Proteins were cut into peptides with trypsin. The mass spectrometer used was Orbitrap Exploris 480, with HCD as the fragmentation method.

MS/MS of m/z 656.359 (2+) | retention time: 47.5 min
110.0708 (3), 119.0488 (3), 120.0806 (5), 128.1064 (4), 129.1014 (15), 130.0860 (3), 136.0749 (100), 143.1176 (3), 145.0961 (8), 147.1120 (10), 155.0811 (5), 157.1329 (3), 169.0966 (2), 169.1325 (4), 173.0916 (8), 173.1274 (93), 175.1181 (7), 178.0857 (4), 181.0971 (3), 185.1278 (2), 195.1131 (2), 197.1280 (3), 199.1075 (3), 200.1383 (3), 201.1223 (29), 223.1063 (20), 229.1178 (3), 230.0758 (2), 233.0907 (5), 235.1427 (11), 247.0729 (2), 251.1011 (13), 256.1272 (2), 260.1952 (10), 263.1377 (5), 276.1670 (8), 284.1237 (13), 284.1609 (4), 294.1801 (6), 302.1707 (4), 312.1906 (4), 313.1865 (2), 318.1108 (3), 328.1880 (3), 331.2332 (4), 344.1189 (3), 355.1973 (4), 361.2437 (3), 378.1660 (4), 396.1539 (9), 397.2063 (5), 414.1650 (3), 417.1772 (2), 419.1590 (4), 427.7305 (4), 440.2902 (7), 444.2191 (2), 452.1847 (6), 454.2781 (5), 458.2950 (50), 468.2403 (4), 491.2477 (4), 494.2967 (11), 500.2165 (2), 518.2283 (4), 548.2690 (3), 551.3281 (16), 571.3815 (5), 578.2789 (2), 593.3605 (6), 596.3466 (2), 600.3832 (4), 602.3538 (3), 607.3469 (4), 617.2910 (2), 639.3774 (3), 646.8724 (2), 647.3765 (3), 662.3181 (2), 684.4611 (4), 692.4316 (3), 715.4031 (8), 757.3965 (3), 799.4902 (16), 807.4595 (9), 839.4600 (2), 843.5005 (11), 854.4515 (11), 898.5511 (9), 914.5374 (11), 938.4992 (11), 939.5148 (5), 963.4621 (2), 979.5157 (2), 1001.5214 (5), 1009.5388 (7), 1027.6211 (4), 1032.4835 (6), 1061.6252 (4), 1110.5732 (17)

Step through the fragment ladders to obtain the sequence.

A neutral mass of 1310.703 Da follows from the precursor at m/z 656.359 with charge 2+.

y series, C-terminal residue first, counted from water plus a proton (19.018):
y1 147.1120: +128.0942 = K
y2 260.1952: +113.0832 = L/I
y3 361.2437: +101.0485 = T
y4 458.2950: +97.0513 = P
y5 571.3815: +113.0865 = L/I
y6 684.4611: +113.0796 = L/I
y7 799.4902: +115.0291 = D
y8 898.5511: +99.0609 = V
y9 1061.6252: +163.0741 = Y
Final y -> MH+: 250.09 = a gap that could be C + F, or S + Y

Reading from the N-terminal end, the b series starts at a proton (1.007):
b2 251.1011: +250.0938 = a gap that could be C + F, or S + Y
b3 414.1650: +163.0639 = Y

Putting the steps together: [250.0938 Da]YVDLLPTLK. This is not a full sequence. Leu and Ile weigh the same, so both are written L.

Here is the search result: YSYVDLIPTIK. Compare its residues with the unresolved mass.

The gap of 250.0938 is YS, calculated 250.095.
Peptide mass: 1310.712 Da (calculated).

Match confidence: very strong
Assignments: 147.1120: y1 | 260.1952: y2 | 361.2437: y3 | 458.2950: y4 | 571.3815: y5 | 684.4611: y6 | 799.4902: y7 | 898.5511: y8 | 1061.6252: y9 | 251.1011: b2 | 414.1650: b3 | 129.1014: y1-18 | 130.0860: y1-17 | 440.2902: y4-18 | 233.0907: b2-18 | 396.1539: b3-18 | 223.1063: a2 | 294.1801: int IPT-18 | 312.1906: int IPT | 378.1660: int YVD | 491.2477: int YVDL | 136.0749: immonium Y
Apparently also in the isolation window: ALQFPPEGWLR, 2+, precursor 657.35. Ions: 175.1181: y1 | 185.1278: b2 | 313.1865: b3 | 757.3965: y6 | 854.4515: y7 | 1001.5214: y8